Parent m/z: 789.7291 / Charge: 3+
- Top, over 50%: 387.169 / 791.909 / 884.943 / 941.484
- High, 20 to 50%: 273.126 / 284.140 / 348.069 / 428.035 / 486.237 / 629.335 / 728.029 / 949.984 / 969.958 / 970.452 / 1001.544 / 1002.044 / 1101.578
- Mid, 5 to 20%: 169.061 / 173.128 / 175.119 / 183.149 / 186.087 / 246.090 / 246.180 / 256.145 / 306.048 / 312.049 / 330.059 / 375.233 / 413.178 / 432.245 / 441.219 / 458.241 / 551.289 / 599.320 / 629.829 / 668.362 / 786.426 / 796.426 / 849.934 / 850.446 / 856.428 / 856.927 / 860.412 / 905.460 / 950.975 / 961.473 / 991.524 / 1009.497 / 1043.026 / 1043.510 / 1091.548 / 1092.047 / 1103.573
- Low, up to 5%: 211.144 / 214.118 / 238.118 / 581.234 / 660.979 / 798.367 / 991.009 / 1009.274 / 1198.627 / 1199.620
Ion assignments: y2 +VK (246.18) | y4 +GE (432.25) | y9 (905.46) | y11 +PV (1101.58) | y11^2+ (551.29) | y16^2+ (849.93) | y18^2+ +EA (949.98) | y19^2+ +W (1043.03) | y20^2+ +P (1091.55) | y20^3+ (728.03) | b2 +AN (186.09) | b2-17 (169.06) | b5-17 (581.23) | b7-18 (798.37) | y20^2+ M+1 (1092.05)
Peptide candidates:
1. ANPWEAFLEAHPVGSTVEGEVK, probability 0.90
PTMs: none
Formula: C107H159N27O34
Monoisotopic mass: 2366.1543 Da
Matched intensity: 18%
Bond coverage: 8 of 21
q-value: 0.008
Organism: Caulobacter vibrioides
Precursor neutral mass: 2366.165 Da

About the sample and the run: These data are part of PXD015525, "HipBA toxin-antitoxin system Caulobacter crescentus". Source organism: Caulobacter vibrioides NA1000. The sample: strain: NA1000; material: cells; genotype: wild type; time: exponential phase; medium: PYE; extract: SCX fraction, IMAC phosphopeptide enrichment. Digestion enzyme: trypsin. Tandem mass spectra were obtained on Q Exactive by means of HCD fragmentation.